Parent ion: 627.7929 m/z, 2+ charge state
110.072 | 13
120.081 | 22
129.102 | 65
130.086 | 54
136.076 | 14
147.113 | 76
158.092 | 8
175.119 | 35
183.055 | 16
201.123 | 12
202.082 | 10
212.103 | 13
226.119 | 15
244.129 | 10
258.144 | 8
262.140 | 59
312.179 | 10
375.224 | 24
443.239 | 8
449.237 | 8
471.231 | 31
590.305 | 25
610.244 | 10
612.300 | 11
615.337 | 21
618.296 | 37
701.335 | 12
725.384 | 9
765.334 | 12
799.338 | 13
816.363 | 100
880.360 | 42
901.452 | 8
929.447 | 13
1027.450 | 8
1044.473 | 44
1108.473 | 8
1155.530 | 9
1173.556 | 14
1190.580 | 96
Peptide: RANEFM(+15.99)DLDK, probability 99%
Precursor mass error: +0.2 ppm; Explained intensity: 64%; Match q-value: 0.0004; Measured neutral mass: 1253.571 Da; Order taken from the database: R1-E4
Peak assignments: 120.081 is immonium F; 129.102 is y1-H2O; 130.086 is y1-NH3; 147.113 is y1; 244.129 is y2-H2O; 262.140 is y2; 375.224 is y3; 443.239 is a4; 471.231 is b4; 590.305 is a5; 618.296 is b5; 701.335 is b6-CH4SO; 765.334 is b6; 816.363 is b7-CH4SO; 880.360 is b7; 929.447 is b8-CH4SO; 1044.473 is b9-CH4SO; 1108.473 is b9

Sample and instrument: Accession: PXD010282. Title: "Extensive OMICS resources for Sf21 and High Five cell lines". Species listed for the study: Spodoptera frugiperda and Trichoplusia ni. Sample conditions: strain: Sf21; material: cells; extract: tryptic peptides, high pH reversed-phase prefractionated; method: MaxQuant Andromeda peak list, HCD FTMS. Proteins were cut into peptides with trypsin. Processing: isotope clusters collapsed and converted to charge 1; other peaks left as measured.